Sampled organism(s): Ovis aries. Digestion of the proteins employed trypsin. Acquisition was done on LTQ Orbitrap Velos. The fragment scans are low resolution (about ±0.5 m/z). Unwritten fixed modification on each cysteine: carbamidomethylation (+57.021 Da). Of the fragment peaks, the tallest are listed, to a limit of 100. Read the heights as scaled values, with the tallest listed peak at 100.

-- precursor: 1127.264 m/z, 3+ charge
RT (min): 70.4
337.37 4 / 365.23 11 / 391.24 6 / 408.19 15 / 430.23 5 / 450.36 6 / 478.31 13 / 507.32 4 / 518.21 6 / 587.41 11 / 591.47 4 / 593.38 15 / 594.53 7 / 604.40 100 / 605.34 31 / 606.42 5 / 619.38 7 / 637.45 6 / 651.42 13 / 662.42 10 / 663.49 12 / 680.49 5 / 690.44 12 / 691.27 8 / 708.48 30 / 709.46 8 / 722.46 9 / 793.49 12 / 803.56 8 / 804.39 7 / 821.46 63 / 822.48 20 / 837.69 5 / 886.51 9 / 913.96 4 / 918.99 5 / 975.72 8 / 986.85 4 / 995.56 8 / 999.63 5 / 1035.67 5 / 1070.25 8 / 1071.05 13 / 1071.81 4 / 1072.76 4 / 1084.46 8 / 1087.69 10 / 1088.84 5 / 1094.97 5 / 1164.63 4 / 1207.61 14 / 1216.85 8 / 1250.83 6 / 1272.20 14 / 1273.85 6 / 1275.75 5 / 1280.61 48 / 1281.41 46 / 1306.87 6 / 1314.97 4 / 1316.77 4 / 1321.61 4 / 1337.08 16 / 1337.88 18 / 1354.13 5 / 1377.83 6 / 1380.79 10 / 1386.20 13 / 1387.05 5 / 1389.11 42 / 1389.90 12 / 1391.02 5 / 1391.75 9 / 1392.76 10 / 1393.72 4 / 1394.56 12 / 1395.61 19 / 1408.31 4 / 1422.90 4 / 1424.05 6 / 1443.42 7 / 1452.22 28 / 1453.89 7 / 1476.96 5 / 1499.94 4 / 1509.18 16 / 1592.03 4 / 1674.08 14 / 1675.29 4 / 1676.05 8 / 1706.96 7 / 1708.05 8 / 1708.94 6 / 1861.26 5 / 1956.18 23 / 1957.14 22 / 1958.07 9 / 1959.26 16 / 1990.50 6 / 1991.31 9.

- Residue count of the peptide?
  Residue count: 31.

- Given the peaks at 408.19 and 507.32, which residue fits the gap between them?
  A gap of 99.13 fits valine (V), residue mass 99.07.

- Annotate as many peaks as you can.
  408.19: y3 +NFK | 507.32: y4 +V | 604.40: y5 +P | 1087.69: y9 | 1674.08: y14 | 837.69: y14^2+ | 1280.61: y23^2+ | 1337.08: y24^2+ +L | 1394.56: y25^2+ +D | 1452.22: y26^2+ +D | 365.23: b4 | 478.31: b5 +L | 593.38: b6 +D | 708.48: b7 +D | 821.46: b8 +L | 1391.75: b14 | 1706.96: b17 +LSD | 722.46: b21^3+ | 1389.11: b26^2+ | 391.24: y3-NH3 | 587.41: y5-NH3 | 690.44: b7-H2O | 803.56: b8-H2O | 450.36: a5 | 793.49: a8 | 594.53: b6 isotope | 605.34: y5 isotope | 709.46: b7 isotope | 822.48: b8 isotope | 1088.84: y9 isotope | 1708.05: b17 isotope

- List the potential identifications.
  AVGHLDDLPGTLSDLSDLHAHKLRVDPVNFK - secure

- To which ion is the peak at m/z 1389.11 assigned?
  m/z 1389.11 is assigned as b26^2+, that is, the first 26 residues (AVGHLDDLPGTLSDLSDLHAHKLRVD), charge 2+.

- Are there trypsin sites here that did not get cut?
  The enzyme failed to cut after K22 and R24, giving a count of 2.